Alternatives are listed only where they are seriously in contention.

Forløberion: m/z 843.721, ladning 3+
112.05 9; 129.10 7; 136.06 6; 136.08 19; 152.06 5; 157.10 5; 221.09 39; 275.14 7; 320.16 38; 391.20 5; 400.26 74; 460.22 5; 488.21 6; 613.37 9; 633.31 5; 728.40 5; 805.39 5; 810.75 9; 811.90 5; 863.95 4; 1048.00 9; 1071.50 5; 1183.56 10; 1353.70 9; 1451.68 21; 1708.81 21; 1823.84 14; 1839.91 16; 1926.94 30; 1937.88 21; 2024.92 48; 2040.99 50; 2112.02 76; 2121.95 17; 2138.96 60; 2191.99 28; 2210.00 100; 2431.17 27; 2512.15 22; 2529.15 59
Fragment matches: 129.10 = y_1-18, 136.08 = imm(Y), 157.10 = GV internal, 221.09 = b_2, 320.16 = b_3, 391.20 = b_4, 400.26 = y_4, 488.21 = b_5-17, 613.37 = y_6, 633.31 = y_11^2, 728.40 = y_7, 1183.56 = y_23^2, 1353.70 = y_13-98, 1451.68 = y_13, 1708.81 = y_16, 1823.84 = y_17, 1839.91 = y_18-98, 1926.94 = y_19-98, 1937.88 = y_18, 2024.92 = y_19, 2040.99 = y_20-98, 2112.02 = y_21-98, 2121.95 = y_20-17, 2138.96 = y_20, 2191.99 = y_21-18, 2210.00 = y_21, 2529.15 = parent
Suggested sequence: YGVANSNDSGIGEKES[+79.9663]LDNVPGVK (99%)
Modifications: phosphorylation on S16 | Elemental formula: C103H166N29O43P | Theoretical neutral mass: 2528.1432 Da | Share of listed intensity explained: 87% | Bond coverage: 13 of 23 | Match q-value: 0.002 | Species: Exaiptasia diaphana | Precursor neutral mass: 2528.141 Da | Stretches of unproven order: S9-I11, G12-E13, K14-L17, N19-V20, P21-K24

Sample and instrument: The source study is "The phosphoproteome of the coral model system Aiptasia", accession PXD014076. Sample source (organism): Exaiptasia diaphana. Experimental condition: material: whole anemones; extract: TiO2 phosphopeptide enrichment after high pH fractionation. The peptides result from digestion with trypsin. Fragment peaks have been charge-reduced to 1+ wherever their charge could be determined.